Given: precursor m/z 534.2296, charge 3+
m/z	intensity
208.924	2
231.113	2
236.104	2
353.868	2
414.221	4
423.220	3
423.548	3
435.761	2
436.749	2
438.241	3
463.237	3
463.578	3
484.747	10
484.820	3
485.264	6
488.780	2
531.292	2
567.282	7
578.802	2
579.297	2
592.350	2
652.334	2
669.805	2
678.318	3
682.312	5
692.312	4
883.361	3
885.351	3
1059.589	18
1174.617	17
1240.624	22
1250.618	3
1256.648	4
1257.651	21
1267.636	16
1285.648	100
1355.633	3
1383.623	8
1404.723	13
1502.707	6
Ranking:
#1 FT[Phospho]DT[Phospho]R[Label:13C(6)]K[Label:2H(4)]DEQER[Label:13C(6)] (confidence 0.99)
Mods: phosphorylation on T2, phosphorylation on T4, a heavy SILAC label on R5, a SILAC label on K6 and a heavy SILAC label on R11 | Monoisotopic mass: 1599.6672 Da | Mass error: -0.1 ppm | Matched intensity: 19% | Source protein: Elongation factor 2 (EEF2, P13639) | Organism: Homo sapiens | Neutral mass: 1599.667 Da | Order not shown by the fragments: F1-T4, R5-K6, Q9-R11
What each peak is: 231.11 b2-H3PO4, 438.24 y3, 488.78 y7²⁺, 567.28 y4, 678.32 y10-H3PO4²⁺, 682.31 y5, 1059.59 y8-H3PO4, 1174.62 y9-H3PO4, 1355.63 y10-H3PO4

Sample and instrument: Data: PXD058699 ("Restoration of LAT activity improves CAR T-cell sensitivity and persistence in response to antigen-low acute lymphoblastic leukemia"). Sample from Homo sapiens. The sample was digested using trypsin. Mass spectrometer: Q Exactive HF-X. Peaks come from MaxQuant's processed lists, in which most multiply charged fragments are given as 1+.